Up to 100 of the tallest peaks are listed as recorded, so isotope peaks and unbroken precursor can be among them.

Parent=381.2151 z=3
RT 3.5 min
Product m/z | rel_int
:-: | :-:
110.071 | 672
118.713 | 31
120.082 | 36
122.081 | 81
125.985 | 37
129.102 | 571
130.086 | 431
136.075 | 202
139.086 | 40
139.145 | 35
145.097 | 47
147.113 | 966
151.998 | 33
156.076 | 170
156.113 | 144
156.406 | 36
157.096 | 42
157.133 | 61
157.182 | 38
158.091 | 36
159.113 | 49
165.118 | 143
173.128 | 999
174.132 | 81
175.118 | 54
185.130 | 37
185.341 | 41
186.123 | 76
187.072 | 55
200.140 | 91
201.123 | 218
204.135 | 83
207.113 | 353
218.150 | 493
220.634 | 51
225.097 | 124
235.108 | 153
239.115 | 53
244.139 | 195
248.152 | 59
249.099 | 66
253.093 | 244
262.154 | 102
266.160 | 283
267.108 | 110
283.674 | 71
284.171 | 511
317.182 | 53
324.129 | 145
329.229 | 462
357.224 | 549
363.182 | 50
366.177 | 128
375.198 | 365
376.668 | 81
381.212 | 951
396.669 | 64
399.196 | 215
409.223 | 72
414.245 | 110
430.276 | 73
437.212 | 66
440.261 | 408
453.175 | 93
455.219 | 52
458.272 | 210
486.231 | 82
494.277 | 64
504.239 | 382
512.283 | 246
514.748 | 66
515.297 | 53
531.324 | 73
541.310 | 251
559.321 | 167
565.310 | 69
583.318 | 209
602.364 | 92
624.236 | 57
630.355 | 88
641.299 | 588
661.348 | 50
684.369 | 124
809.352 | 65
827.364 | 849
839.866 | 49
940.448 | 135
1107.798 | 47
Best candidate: RSITTALDHK
Confidence: firm, 99%
Calculated mass: 1140.6251 Da | Precursor error: -1.4 ppm | Matched intensity: 49% | Backbone bonds with an ion: 8 of 9 | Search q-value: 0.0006 | Precursor neutral mass: 1140.623 Da
Assigned peaks: 147.113: y1+, 284.171: y2+, 399.196: y3+, 512.283: y4+, 583.318: y5+, 684.369: y6+, 244.139: b2+, 357.224: b3+, 458.272: b4+, 559.321: b5+, 630.355: b6+, 129.102: y1-H2O+, 130.086: y1-NH3+, 266.160: y2-H2O+, 494.277: y4-H2O+, 565.310: y5-H2O+, 440.261: b4-H2O+, 220.634: b4-H2O++, 541.310: b5-H2O+, 329.229: a3+, 430.276: a4+, 531.324: a5+, 602.364: a6+, 381.212: precursor+++, 366.177: int. LDH, 437.212: int. ALDH, 110.071: imm H

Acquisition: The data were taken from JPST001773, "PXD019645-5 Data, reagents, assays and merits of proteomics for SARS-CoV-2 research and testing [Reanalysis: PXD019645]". Peptides were produced with trypsin as the protease. The experiment used Orbitrap Fusion Lumos as its mass spectrometer.